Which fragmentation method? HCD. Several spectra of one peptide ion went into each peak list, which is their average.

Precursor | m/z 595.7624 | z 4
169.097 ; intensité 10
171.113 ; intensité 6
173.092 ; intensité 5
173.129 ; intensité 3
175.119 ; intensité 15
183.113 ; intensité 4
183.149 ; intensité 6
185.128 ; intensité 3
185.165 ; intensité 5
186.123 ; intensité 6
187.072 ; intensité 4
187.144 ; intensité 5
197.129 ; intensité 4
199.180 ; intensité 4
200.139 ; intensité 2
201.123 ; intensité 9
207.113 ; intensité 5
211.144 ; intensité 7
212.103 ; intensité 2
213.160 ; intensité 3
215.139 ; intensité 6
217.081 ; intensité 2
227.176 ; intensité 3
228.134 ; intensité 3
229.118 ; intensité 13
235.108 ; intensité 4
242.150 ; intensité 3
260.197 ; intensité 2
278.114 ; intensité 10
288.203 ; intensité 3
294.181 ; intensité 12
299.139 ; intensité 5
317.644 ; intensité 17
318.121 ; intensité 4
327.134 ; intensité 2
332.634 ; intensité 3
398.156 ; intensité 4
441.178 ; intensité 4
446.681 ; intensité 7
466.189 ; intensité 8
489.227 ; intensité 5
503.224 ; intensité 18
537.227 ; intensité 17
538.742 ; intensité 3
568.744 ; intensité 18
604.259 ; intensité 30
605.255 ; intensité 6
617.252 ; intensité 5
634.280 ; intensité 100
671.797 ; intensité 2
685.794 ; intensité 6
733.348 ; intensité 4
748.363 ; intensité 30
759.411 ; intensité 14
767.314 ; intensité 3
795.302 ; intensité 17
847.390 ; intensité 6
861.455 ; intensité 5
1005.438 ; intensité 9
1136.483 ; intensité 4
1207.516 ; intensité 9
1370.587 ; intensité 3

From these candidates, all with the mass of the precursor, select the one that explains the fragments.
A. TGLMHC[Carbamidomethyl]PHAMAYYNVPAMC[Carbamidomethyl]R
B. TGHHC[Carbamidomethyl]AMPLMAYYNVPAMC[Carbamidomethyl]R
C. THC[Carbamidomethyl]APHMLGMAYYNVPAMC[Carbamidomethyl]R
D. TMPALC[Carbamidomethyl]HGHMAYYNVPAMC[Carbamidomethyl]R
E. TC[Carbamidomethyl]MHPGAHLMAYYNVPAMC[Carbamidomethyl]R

B: TGHHC[Carbamidomethyl]AMPLMAYYNVPAMC[Carbamidomethyl]R.

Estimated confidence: almost certain
Interpreted peaks: 169.097 is internal-PA; 175.119 is y1; 183.149 is internal-PL-CO; 197.129 is internal-VP; 207.113 is internal-AY-CO; 211.144 is internal-PL; 235.108 is internal-AY; 278.114 is internal-YN; 299.139 is internal-YY-CO; 317.644 is y5²⁺; 318.121 is y2-NH3; 327.134 is internal-YY; 332.634 is b6²⁺; 398.156 is b7²⁺; 441.178 is internal-YYN; 446.681 is b8²⁺; 466.189 is y3; 503.224 is b9²⁺; 537.227 is y4; 568.744 is b10²⁺; 604.259 is b11²⁺; 617.252 is y5-NH3; 634.280 is y5; 685.794 is b12²⁺; 733.348 is y6; 767.314 is a7; 795.302 is b7; 847.390 is y7; 1005.438 is b9; 1136.483 is b10; 1207.516 is b11; 1370.587 is b12